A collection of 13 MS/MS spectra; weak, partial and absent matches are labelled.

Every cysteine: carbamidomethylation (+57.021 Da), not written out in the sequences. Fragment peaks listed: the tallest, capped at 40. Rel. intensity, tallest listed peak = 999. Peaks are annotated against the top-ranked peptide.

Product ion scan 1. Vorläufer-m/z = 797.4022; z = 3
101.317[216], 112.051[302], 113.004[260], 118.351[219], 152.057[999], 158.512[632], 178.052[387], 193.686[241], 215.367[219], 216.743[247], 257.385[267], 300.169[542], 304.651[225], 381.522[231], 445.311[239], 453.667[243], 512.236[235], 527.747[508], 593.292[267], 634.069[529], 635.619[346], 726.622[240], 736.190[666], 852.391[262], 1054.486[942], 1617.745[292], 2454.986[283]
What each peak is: y(9) (1054.486); y(9)++ (527.747); b(2) (300.169)
Rank 1: LWQGRLPAGGQATPM(ox)TYEVNGK
Confidence in the match: 60%

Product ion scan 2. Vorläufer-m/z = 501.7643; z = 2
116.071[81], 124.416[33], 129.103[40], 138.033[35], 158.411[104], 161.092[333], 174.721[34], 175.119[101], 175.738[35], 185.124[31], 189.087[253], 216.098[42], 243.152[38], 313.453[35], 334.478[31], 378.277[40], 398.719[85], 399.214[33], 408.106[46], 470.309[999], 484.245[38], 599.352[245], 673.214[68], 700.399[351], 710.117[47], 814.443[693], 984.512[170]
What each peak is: y(1) (175.119); y(4) (470.309); y(5) (599.352); y(6) (700.399); y(7) (814.443); b(2) (189.087); y(7)-H2O++ (398.719); y(7)-NH3++ (399.214); a(2) (161.092); internal NT (216.098)
Rank 1: TSNTEPVVR
Confidence in the match: 99%
Elemental formula: C41H71N13O16

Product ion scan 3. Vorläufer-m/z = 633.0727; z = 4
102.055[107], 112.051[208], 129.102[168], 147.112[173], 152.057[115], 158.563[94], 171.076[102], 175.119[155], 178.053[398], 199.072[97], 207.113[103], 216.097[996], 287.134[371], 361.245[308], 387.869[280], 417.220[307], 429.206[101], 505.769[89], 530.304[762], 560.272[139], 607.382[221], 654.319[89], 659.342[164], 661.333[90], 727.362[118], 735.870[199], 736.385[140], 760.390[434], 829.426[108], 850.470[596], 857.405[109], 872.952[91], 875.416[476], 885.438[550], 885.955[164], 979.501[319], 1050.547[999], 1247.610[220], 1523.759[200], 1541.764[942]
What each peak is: y(1) (175.119); y(3) (417.220); y(4) (530.304); y(5) (659.342); y(6) (760.390); y(7) (875.416); b(7) (829.426); b(13)++ (735.870); b(14) (1541.764); b(16)++ (885.438); y(7)-H2O (857.405); y(7)-H2O++ (429.206); b(13)-NH3++ (727.362); b(14)-H2O (1523.759); a(2) (207.113); Imm-E (102.055)
Rank 1: AYQNRPVKTPADEALDTELNQR
Confidence in the match: 90%
Elemental formula: C107H173N33O38

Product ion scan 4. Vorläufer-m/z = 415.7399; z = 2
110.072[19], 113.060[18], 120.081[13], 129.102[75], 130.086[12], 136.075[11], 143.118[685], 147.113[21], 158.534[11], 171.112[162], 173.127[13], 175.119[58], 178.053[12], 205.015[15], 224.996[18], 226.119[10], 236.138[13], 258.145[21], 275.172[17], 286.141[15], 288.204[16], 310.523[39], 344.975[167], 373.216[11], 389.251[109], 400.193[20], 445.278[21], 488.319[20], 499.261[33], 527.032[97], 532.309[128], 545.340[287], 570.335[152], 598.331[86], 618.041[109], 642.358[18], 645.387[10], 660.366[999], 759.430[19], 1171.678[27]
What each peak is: y(1) (175.119); y(2) (288.204); y(3) (389.251); y(4) (488.319); y(5) (545.340); y(6) (660.366); y(7) (759.430); b(2) (171.112); b(3) (286.141); y(6)-H2O (642.358); a(2) (143.118); a(3) (258.145)
Rank 1: AVDGVTLR
Confidence in the match: 99%
Elemental formula: C35H63N11O12

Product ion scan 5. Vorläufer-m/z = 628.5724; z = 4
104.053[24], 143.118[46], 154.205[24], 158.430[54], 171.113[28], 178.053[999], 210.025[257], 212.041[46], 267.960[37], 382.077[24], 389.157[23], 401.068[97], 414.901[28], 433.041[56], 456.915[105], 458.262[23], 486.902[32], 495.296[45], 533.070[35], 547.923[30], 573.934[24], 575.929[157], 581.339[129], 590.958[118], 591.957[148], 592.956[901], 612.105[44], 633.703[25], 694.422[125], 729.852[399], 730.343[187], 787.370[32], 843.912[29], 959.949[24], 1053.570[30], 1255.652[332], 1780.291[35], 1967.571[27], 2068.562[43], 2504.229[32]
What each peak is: y(4) (495.296); y(15)++ (729.852); y(15)+++ (486.902); y(16)++ (787.370); y(17)++ (843.912); b(5) (581.339); b(6) (694.422); b(9) (1053.570); Imm-M (104.053)
Rank 1: DRPIVIMLDPGHGGEDSGAVGKYK
Confidence in the match: 90%
Elemental formula: C109H175N31O35S

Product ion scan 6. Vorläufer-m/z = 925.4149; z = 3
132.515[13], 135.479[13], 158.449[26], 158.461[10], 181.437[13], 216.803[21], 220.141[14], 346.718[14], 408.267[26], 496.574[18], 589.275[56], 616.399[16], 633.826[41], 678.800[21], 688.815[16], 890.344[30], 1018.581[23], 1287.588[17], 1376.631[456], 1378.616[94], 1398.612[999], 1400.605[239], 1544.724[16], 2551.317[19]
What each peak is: y(13) (1398.612); b(12) (1376.631); b(12)++ (688.815)
Rank 1: RPDPSSQAVMFCLMDVSGSMDQSTK
Confidence in the match: 45%

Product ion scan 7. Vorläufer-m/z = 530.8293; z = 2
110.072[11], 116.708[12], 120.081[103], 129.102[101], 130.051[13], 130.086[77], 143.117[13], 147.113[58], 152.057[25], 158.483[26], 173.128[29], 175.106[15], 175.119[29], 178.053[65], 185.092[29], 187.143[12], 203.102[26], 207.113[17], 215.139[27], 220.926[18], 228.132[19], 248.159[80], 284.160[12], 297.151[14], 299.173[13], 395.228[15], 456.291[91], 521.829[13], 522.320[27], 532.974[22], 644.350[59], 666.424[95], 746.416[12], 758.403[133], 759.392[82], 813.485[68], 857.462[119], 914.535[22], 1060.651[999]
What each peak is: y(1) (147.113); y(2) (248.159); y(3) (395.228); b(6) (666.424); b(7) (813.485); b(8) (914.535); y(1)-H2O (129.102); y(1)-NH3 (130.086); p-H2O++ (521.829); p-NH3++ (522.320); p (1060.651); Imm-F (120.081)
Rank 1: RVPVTLFTK
Confidence in the match: 90%
Elemental formula: C50H85N13O12

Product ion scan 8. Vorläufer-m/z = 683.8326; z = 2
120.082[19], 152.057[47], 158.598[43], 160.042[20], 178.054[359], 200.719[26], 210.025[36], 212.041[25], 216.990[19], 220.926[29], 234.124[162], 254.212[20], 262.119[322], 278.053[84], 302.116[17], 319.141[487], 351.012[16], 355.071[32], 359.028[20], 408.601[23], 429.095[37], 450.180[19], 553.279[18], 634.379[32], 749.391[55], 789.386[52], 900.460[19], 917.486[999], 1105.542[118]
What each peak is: y(6) (749.391); y(8) (917.486); y(10) (1105.542); y(10)++ (553.279); b(2) (262.119); b(3) (319.141); b(4) (450.180); y(8)-NH3 (900.460); b(3)-NH3 (302.116); a(2) (234.124); Imm-F (120.082)
Rank 1: NFGMPAPEGYRK
Confidence in the match: 90%
Elemental formula: C61H91N17O17S

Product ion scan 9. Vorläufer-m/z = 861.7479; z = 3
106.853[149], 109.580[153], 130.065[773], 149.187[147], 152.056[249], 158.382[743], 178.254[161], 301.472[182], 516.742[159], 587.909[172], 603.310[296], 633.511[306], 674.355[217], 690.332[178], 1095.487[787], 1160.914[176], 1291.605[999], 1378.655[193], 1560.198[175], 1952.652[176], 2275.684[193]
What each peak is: y(2)++ (109.580); y(11)++ (603.310); b(12) (1378.655)
Rank 1: FKDHDFAAIADFDM(ox)VRNAVDAAK
Confidence in the match: 60%

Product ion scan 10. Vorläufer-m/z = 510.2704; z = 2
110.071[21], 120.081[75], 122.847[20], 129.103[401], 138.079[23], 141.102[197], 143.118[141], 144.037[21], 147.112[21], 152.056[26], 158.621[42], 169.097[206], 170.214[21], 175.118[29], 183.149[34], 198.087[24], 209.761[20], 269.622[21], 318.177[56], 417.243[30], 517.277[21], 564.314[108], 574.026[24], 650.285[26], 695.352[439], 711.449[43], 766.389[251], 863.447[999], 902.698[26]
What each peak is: y(1) (147.112); y(3) (318.177); y(4) (417.243); y(5) (564.314); y(6) (695.352); y(7) (766.389); y(8) (863.447); a(2) (129.103); internal PA-CO (141.102); internal PA (169.097); Imm-F (120.081)
Rank 1: GVPAMFVNGK
Confidence in the match: 99%
Elemental formula: C46H74N12O12S

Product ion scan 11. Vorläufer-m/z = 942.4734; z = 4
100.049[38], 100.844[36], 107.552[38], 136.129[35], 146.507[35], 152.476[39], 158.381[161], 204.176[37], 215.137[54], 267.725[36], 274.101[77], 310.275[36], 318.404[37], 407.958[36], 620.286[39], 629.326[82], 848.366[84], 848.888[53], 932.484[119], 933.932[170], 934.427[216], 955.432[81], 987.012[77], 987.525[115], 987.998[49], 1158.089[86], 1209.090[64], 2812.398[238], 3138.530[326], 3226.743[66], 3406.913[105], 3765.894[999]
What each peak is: y(17)++ (987.012); y(20)++ (1158.089); y(25) (2812.398); y(28) (3138.530); b(3) (274.101); b(6) (629.326); b(9) (955.432)
Rank 1: TGDVKQPNDPGEITNEVTPIKVGDTLYLCTAHQR
Confidence in the match: 60%

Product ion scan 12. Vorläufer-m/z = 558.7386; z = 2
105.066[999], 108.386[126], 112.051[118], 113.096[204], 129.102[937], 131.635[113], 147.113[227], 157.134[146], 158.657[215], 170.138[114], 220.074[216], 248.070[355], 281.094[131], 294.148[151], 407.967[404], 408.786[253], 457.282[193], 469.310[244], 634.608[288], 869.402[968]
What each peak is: y(1) (147.113); y(2) (294.148); y(7) (869.402); b(2) (248.070); y(1)-H2O (129.102); a(2) (220.074)
Rank 1: SCGEFIEM(ox)K
Confidence in the match: 90%
Elemental formula: C46H73N11O17S2

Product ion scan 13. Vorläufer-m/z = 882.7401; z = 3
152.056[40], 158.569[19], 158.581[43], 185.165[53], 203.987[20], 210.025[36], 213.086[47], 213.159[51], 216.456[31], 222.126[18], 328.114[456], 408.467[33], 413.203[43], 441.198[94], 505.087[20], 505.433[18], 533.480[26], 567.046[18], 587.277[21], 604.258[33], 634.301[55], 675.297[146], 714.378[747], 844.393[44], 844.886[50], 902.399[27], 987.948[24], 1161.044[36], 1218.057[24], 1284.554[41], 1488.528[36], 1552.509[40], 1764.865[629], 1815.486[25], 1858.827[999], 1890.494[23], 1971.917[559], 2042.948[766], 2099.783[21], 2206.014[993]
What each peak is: y(17) (1858.827); y(18) (1971.917); y(19) (2042.948); y(20) (2206.014); y(23)+++ (844.393); b(2) (213.086); b(3) (328.114); b(4) (441.198); b(5) (604.258); b(6) (675.297); a(4) (413.203)
Rank 1: DPDIYAIGDCASCPRPEGGFVPPR
Confidence in the match: 90%
Elemental formula: C114H172N32O37S2

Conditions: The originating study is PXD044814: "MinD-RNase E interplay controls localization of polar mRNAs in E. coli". Taxon: Escherichia coli. The proteins had been digested by trypsin. Instrument | Q Exactive Plus. Charge deconvolution was applied to those fragments whose charge was readable.